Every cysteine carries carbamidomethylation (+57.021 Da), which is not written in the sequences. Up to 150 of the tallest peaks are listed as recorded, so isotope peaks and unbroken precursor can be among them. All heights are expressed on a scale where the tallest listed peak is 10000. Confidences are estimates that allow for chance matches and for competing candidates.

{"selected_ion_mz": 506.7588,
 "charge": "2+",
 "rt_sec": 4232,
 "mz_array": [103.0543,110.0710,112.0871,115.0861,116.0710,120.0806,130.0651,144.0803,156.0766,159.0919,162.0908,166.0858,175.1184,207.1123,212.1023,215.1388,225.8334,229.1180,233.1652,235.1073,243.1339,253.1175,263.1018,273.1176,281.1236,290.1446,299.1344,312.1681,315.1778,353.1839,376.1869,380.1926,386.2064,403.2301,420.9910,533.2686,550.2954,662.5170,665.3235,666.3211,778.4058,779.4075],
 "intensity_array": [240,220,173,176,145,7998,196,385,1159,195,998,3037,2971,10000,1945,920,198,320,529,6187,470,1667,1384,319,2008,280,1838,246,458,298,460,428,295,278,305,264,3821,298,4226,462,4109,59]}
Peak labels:
- y1, 175.1184
- y2, 290.1446
- y3, 403.2301
- y4, 550.2954
- y5, 665.3235
- y6, 778.4058
- b2, 235.1073
- y2-NH3, 273.1176
- y3-NH3, 386.2064
- y4-NH3, 533.2686
- a2, 207.1123
- internal ID, 229.1180
- internal DF, 263.1018
- internal FID, 376.1869
- immonium R-NH3, 112.0871
- immonium F, 120.0806
- y5 M+1, 666.3211
- y6 M+1, 779.4075
Match: SFIDFLDR
Reliability: almost certain, 99%
Other possibilities: none in contention
Elemental formula: C47H69N11O14 | Precursor mass error: +0.5 ppm | Intensity explained: 70% | Order taken from the database: S1-F2

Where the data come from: Experimental condition: material: cell pellet. Digested with trypsin. Source instrument: Q Exactive.